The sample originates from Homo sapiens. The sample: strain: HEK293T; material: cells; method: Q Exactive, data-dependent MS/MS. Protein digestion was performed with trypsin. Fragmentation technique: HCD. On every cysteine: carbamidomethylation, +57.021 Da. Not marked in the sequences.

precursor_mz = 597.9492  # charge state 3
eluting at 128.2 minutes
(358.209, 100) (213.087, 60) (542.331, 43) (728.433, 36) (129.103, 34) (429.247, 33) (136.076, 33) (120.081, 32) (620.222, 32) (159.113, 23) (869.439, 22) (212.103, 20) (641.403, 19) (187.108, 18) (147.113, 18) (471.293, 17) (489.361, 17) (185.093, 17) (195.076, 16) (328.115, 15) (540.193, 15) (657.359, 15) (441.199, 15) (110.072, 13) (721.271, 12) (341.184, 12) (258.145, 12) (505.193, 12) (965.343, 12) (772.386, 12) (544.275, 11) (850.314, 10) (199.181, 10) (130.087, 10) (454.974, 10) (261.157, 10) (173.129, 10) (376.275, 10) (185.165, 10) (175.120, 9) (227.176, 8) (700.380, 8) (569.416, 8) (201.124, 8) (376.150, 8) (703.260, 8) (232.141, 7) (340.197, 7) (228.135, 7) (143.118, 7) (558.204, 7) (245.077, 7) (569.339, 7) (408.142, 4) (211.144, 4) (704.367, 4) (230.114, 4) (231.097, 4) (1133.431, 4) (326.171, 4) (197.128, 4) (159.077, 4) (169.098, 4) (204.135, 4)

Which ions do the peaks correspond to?
y3 358.209
b2-H2O 213.087
y5 542.331
y7 728.433
y1-H2O 129.103
immonium Y 136.076
internal PDYED 620.222
internal VS-CO 159.113
internal PN 212.103
y6 641.403
internal VS 187.108
y1 147.113
y4 471.293
b3-H2O 328.115
b5-H2O 540.193
b6 721.271
y3-NH3 341.184
internal SVA 258.145
internal PDYE 505.193
b8 965.343
b7 850.314
y1-NH3 130.087
y2 261.157
internal PDY 376.150
b6-H2O 703.260
y3-H2O 340.197
b5 558.204
internal ED 245.077
internal DYE 408.142
internal LP 211.144
b2 231.097
b10-H2O 1133.431
internal VS-H2O 169.098

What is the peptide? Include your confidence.
ETDPDYEDVSVALPNK, probability 99%

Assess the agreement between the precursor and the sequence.
Computed m/z 597.9476, giving +2.6 ppm error.

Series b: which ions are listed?
b2, b5, b6, b7 and b8.

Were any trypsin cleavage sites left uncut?
There are none.

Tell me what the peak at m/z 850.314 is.
Peak at m/z 850.314, assigned b7: the first 7 residues (ETDPDYE), charge 1+.